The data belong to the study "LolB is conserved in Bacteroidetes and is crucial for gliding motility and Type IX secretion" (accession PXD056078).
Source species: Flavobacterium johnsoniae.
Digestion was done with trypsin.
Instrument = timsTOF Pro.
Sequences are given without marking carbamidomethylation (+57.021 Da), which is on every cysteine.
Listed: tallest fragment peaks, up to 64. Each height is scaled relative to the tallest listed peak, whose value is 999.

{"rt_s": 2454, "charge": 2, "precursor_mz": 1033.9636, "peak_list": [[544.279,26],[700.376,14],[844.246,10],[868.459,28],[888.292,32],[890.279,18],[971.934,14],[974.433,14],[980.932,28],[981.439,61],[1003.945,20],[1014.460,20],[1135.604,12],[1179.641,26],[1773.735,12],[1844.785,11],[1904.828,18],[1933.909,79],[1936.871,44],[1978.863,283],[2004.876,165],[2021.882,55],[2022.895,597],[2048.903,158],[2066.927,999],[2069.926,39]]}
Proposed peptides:
  M[Oxidation]AQTTSDVPITPAGVYSFK + a calcium ion in place of two protons (+37.947 Da) (site open), 0.40
  none of these, 0.60
Fragment matches:
y4+	544.28
y6+	700.38
y8+	868.46
b8+	888.29
y11+	1179.64
b17+	1773.74